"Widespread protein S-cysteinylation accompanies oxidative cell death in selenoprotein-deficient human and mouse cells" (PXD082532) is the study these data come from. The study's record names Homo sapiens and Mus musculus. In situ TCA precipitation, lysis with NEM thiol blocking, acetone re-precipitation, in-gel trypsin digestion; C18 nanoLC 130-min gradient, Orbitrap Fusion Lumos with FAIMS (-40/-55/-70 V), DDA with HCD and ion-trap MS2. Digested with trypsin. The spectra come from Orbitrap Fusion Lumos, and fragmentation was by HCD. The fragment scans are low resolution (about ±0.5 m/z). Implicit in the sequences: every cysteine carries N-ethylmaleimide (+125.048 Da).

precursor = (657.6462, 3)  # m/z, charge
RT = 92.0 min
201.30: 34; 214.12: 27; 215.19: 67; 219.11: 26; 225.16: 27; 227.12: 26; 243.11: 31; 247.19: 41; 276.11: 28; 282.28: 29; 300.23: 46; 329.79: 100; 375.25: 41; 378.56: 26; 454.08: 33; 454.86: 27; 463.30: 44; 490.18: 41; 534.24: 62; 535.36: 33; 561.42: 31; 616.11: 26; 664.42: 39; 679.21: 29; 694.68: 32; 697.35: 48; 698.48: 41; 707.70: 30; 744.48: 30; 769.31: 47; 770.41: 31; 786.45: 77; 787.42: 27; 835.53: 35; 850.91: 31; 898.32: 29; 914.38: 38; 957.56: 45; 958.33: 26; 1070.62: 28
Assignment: (ac)-SLGYAYVNFQQPADAER
Certainty: 0.90
Other possibilities: none found
Modifications: acetylation on the N-terminus; Calculated monoisotopic mass: 1969.9170 Da; Precursor mass error: -0.1 ppm; Explained intensity: 47%; Observed mass: 1969.917 Da
Peak labels: 215.19 = a2, 225.16 = b2-18, 243.11 = b2, 282.28 = b3-18, 300.23 = b3, 329.79 = y6(2+), 375.25 = y3, 463.30 = b4, 490.18 = y4, 534.24 = b5, 561.42 = y5, 697.35 = b6, 786.45 = y7, 787.42 = y7 M+1, 914.38 = y8